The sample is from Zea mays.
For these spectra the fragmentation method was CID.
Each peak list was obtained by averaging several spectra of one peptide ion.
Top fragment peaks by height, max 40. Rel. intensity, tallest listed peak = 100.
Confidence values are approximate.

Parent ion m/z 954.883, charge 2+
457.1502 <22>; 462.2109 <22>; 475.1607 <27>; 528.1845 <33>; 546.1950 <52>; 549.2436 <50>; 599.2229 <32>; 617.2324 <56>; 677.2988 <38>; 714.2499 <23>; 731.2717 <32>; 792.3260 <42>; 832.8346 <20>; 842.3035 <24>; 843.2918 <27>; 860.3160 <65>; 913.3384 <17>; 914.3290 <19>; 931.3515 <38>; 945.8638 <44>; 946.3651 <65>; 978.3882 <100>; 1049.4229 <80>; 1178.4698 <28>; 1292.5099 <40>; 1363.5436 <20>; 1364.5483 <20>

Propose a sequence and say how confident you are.
EDTEAANEAGEDGASEEGK [0.99]

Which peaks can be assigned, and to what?
y10 978.3882, y11 1049.4229, parent-NH3 2+ 946.3651, b8 860.3160, b6 617.2324, b5 546.1950, y5 549.2436, parent-H2O 2+ 945.8638, y8 792.3260, y13 1292.5099, y7 677.2988, b9 931.3515, b5-H2O 528.1845, b6-H2O 599.2229, b7 731.2717, y12 1178.4698, b8-NH3 843.2918, b4 475.1607, b8-H2O 842.3035, b7-NH3 714.2499, y4 462.2109, b4-H2O 457.1502, y14 iso1 1364.5483, y17 2+ 832.8346, y14 1363.5436, b9-NH3 914.3290, b9-H2O 913.3384

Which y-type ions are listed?
y4, y5, y7, y8, y10, y11, y12, y13, y14 and y17.